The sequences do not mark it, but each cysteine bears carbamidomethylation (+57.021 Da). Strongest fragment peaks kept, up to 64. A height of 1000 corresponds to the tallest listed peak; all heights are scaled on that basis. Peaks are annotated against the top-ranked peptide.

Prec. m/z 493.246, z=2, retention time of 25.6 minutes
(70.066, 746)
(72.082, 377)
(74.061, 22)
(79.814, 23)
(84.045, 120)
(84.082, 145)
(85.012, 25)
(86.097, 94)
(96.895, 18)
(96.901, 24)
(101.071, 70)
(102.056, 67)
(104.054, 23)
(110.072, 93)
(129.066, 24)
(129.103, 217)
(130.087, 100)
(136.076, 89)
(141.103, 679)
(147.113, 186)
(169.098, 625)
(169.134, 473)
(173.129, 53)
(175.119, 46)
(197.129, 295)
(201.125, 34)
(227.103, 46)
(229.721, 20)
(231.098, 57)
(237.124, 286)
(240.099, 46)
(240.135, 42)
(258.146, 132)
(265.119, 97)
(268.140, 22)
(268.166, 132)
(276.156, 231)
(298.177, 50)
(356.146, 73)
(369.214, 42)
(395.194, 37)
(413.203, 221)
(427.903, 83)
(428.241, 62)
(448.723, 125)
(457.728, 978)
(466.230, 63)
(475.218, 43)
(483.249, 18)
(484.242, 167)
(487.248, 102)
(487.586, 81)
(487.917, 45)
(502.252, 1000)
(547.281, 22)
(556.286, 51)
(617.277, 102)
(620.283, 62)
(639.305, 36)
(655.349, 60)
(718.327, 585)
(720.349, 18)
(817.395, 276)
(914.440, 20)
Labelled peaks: 147.113 y1+ +K; 276.156 y2+ +E; 502.252 y4+ +PE; 617.277 y5+ +D; 718.327 y6+ +T; 817.395 y7+ +V; 914.440 y8+ +P; 457.728 y8++; 169.098 b2+ +AP; 268.166 b3+ +V; 369.214 b4+ +T; 484.242 b5+ +D; 129.103 y1-H2O+; 130.087 y1-NH3+; 258.146 y2-H2O+; 448.723 y8-H2O++; 466.230 b5-H2O+; 141.103 a2+; 169.134 internal-PV-CO; 173.129 internal-VT-CO; 197.129 internal-PV; 201.125 internal-VT; 227.103 internal-PE; 298.177 internal-PVT; 356.146 internal-PEE; 413.203 internal-PVTD; 70.066 P immonium; 72.082 V immonium; 74.061 T immonium; 84.045 E-H2O immonium; 84.082 K-NH3 immonium; 102.056 E immonium
Sequence: APVTDPEEK 99%
Molecular formula: C42H68N10O17 | Monoisotopic mass: 984.4764 Da | Matched intensity: 82% | Bonds covered: 7 of 8 | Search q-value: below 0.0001 | Source protein: Sister chromatid cohesion protein PDS5 homolog B (Pds5b, Q4VA53) | Protein positions: 1218-1226 | Species: Mus musculus | Order taken from the database: P6-E7

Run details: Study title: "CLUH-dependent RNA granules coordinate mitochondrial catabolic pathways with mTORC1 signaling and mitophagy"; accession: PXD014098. Species sampled: Mus musculus. Sample conditions: material: primary hepatocytes; genotype: liver-specific Cluh knockout. Proteolysis was carried out with trypsin. Recorded with HCD fragmentation (instrument: Q Exactive).